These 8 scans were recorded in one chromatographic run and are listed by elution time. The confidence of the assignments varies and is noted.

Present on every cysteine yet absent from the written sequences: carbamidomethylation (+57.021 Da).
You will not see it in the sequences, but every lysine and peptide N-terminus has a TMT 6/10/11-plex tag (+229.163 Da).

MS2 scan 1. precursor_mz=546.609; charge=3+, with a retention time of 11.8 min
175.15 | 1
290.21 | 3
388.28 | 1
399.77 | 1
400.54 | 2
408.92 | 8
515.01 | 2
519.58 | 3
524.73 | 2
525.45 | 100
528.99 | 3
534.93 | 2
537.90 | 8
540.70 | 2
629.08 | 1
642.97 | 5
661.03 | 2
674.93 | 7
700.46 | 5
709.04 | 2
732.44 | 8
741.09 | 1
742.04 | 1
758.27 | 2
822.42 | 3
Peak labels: 408.92 -> y6^2, 732.44 -> b11^2, 674.93 -> b10^2, 290.21 -> y2, 822.42 -> b6
Possible peptides:
1. SVM(+15.99)SGDQLREDR 0.90
Chemical formula: C62[13C]4H113N20[15N]O25S; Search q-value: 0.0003

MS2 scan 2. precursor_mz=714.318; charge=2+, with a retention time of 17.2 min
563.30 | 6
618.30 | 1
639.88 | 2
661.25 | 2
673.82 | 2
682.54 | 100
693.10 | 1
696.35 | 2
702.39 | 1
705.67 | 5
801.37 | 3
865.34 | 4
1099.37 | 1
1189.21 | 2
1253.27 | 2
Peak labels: 563.30 -> y4, 865.34 -> b5, 1253.27 -> b8
Possible peptides:
1. VNCM(+15.99)DCLDR 0.90
Chemical formula: C52[13C]4H95N16[15N]O20S3; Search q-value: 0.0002

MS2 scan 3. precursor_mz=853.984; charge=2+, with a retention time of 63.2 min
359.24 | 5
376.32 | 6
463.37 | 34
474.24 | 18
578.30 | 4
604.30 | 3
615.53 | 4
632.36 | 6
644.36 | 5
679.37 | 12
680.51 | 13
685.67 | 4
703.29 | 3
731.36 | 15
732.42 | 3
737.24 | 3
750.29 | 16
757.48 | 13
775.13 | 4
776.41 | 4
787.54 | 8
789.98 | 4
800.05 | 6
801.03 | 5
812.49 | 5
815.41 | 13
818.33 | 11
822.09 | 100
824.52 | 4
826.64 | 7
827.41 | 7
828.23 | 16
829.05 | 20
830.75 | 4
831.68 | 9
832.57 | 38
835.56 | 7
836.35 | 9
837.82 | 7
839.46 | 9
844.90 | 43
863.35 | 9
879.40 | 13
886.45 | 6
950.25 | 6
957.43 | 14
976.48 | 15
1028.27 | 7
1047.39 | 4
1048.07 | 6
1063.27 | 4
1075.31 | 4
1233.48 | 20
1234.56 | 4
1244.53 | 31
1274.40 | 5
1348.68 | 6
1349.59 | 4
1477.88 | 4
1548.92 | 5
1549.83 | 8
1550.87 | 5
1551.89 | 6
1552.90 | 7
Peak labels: 844.90 -> precursor-H2O^2, 463.37 -> y2, 1244.53 -> b10, 1233.48 -> y10, 474.24 -> b2, 750.29 -> y5, 731.36 -> b5, 976.48 -> y7, 957.43 -> b7, 679.37 -> y4, 863.35 -> y6, 632.36 -> b4, 376.32 -> y1, 1348.68 -> y11, 1349.59 -> y11+i, 578.30 -> y3, 1234.56 -> y10+i, 703.29 -> a5, 604.30 -> a4
Possible peptides:
1. EDGTVLLATDSK 0.99
Chemical formula: C68[13C]8H129N15[15N]2O26; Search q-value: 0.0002

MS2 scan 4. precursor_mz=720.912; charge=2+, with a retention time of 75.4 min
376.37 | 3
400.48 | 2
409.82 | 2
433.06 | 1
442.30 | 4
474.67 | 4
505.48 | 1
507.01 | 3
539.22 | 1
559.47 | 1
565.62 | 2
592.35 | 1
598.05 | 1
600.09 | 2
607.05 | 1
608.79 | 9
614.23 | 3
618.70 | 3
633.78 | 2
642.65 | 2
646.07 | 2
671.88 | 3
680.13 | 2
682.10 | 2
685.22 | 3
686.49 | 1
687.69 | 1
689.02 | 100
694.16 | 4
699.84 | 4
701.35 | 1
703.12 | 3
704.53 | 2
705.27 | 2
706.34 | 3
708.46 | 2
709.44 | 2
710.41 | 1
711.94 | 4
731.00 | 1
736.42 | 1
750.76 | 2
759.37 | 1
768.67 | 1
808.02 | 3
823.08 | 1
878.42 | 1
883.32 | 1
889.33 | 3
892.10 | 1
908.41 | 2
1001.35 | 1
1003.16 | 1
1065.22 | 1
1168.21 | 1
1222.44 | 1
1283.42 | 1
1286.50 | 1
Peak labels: 711.94 -> precursor-H2O^2, 376.37 -> y1
Possible peptides:
1. GEM(+15.99)FILEK 0.90
Chemical formula: C60[13C]8H111N11[15N]2O18S; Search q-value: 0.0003

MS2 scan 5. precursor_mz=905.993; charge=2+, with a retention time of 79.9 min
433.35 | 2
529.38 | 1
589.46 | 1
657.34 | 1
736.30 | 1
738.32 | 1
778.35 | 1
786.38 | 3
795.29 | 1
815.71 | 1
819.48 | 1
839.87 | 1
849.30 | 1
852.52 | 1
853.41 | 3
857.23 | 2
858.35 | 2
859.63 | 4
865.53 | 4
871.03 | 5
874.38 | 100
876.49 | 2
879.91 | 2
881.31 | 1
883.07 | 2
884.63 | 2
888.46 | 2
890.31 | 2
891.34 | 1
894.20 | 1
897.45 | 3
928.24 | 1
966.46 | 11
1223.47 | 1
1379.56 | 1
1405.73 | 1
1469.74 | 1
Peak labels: 865.53 -> y6-H2O, 857.23 -> b6, 433.35 -> y2
Possible peptides:
1. IGEQAEAM(+15.99)FGVGK 0.90
Chemical formula: C74[13C]8H133N17[15N]2O24S; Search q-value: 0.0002

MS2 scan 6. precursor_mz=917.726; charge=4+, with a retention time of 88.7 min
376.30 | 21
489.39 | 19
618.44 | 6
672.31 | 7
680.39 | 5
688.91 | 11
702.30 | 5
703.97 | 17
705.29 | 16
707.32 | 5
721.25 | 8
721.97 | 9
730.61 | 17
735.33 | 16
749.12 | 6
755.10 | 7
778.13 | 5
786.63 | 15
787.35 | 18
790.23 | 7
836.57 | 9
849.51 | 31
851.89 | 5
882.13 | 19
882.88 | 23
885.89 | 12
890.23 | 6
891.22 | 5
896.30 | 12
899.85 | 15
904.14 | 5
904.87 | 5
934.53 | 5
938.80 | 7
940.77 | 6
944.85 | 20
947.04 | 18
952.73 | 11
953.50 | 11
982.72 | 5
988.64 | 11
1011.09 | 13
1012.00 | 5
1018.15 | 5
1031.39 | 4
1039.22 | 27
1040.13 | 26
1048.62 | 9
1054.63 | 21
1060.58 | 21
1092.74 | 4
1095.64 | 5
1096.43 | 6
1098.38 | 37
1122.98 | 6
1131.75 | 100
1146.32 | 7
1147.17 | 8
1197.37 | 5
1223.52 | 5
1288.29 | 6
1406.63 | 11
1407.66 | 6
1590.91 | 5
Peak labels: 1131.75 -> b16^2, 849.51 -> b5, 376.30 -> y1, 1060.58 -> b7, 489.39 -> y2, 947.04 -> y12^2, 703.97 -> y10^2, 735.33 -> b4, 1011.09 -> y13^2, 1406.63 -> y10, 688.91 -> b10^2, 836.57 -> y5, 1407.66 -> y10+i, 618.44 -> y3, 1288.29 -> b19^2, 1197.37 -> y17^2, 1590.91 -> b12
Possible peptides:
1. DQYVNPNSQTTLGQEKPSEQEMSEIK 0.99
Chemical formula: C148[13C]12H258N37[15N]3O55S; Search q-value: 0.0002

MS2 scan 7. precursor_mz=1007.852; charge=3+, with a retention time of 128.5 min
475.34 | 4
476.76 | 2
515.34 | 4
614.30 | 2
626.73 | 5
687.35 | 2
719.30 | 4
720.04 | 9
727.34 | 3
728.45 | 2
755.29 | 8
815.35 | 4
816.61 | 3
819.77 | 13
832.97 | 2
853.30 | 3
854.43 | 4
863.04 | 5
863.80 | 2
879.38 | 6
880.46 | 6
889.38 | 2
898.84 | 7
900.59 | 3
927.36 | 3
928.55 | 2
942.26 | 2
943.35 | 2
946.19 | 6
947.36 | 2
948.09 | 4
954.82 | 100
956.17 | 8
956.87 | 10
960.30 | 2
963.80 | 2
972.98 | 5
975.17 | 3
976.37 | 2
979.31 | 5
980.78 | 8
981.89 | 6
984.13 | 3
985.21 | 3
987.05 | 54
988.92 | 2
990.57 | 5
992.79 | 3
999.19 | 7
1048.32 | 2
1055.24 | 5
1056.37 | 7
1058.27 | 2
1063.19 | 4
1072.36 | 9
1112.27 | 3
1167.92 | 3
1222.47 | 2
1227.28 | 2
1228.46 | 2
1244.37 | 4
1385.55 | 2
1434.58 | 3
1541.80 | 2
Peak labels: 819.77 -> b13^2, 1072.36 -> b18^2, 980.78 -> a6, 956.17 -> b16^2, 879.38 -> y7, 863.04 -> b14^2
Possible peptides:
1. KGPPLGGGEGEAESADTMPFVM(+15.99)LTR 0.75
2. KGPPLGGGEGEAESADTM(+15.99)PFVMLTR 0.15

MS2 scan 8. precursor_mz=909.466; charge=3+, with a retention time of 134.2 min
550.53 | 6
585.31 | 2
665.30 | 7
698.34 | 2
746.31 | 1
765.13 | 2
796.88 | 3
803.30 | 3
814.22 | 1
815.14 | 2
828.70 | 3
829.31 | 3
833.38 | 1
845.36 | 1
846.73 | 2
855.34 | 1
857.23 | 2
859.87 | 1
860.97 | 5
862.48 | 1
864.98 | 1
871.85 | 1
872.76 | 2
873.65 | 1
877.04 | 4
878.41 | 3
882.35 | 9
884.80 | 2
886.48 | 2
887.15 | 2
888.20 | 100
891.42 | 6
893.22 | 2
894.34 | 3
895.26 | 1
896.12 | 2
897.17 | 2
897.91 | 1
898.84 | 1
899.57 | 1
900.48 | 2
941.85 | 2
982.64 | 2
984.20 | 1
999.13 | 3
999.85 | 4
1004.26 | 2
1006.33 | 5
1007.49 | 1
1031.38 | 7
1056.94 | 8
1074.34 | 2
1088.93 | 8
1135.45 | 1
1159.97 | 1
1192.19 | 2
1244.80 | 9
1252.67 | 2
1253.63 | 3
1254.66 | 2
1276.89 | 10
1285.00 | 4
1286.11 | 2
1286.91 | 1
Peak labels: 1276.89 -> b17^2, 1088.93 -> b14^2, 665.30 -> y5, 891.42 -> y7-H2O, 860.97 -> b10^2, 803.30 -> y11^2, 796.88 -> b9^2, 698.34 -> b4
Possible peptides:
1. NLQLFM(+15.99)ENKQPEDDLFDR 0.99
Chemical formula: C114[13C]8H190N28[15N]2O38S; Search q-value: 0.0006

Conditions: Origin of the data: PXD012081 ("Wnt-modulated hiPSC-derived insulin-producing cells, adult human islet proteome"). Sample organism: Homo sapiens. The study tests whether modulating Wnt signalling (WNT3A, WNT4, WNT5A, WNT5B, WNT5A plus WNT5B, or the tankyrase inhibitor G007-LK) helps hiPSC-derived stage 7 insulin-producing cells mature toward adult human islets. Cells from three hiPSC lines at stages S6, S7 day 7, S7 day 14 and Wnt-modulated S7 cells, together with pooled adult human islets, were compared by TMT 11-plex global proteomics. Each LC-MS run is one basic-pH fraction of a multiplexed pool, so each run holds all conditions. Conditions of this sample: run type: fraction series; material: hiPSC-derived pancreatic endocrine cells and adult pancreatic islets (mixed in TMT pool); extract: basic pH reversed-phase peptide fraction. The peptides result from digestion with trypsin. Spectra from Orbitrap Fusion, fragmentation method CID. Fragment m/z values are accurate only to about 0.5.